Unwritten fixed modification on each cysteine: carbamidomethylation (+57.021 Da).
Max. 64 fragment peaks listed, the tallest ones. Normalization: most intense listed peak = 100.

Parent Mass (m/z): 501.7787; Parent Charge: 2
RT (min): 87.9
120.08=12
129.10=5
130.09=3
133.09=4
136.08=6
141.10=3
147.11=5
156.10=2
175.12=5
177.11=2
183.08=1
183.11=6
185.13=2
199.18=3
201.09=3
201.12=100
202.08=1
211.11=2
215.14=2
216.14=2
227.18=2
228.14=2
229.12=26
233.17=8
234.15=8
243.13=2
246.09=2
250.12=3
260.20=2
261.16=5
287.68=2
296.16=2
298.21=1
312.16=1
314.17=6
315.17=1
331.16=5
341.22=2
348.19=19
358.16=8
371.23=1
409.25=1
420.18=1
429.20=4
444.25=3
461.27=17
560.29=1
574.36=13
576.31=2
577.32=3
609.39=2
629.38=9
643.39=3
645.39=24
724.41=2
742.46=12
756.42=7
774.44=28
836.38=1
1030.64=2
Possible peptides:
1. DLEALLNSK	99%
Bonds covered: 7 of 8
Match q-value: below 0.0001
Protein match: Prelamin-A/C (LMNA, P02545)
Residues: 136-144
Taxon: Homo sapiens
Ion assignments: 129.10 = y(1)-H2O | 130.09 = y(1)-NH3 | 147.11 = y(1) | 183.08 = int. EA-H2O | 185.13 = int. AL | 199.18 = int. LL-CO | 201.09 = int. EA | 201.12 = a(2) | 202.08 = int. NS | 211.11 = b(2)-H2O | 215.14 = int. LE-CO | 216.14 = y(2)-H2O | 227.18 = int. LL | 228.14 = int. LN | 229.12 = b(2) | 234.15 = y(2) | 243.13 = int. LE | 287.68 = y(5) 2+ | 296.16 = int. LEA-H2O | 298.21 = int. ALL | 314.17 = int. LEA | 315.17 = int. LNS | 331.16 = y(3)-NH3 | 341.22 = int. LLN | 348.19 = y(3) | 358.16 = b(3) | 429.20 = b(4) | 444.25 = y(4)-NH3 | 461.27 = y(4) | 574.36 = y(5) | 645.39 = y(6) | 756.42 = y(7)-H2O | 774.44 = y(7)

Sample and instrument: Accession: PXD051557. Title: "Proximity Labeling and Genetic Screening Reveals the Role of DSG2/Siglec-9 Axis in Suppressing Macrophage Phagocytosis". Species sampled: Homo sapiens. Sample details: strain: A375 melanoma cell line; material: cells; extract: streptavidin enrichment of biotinylated proteins. The digesting enzyme was trypsin. For these measurements the instrument was Q Exactive and fragmentation was done by HCD.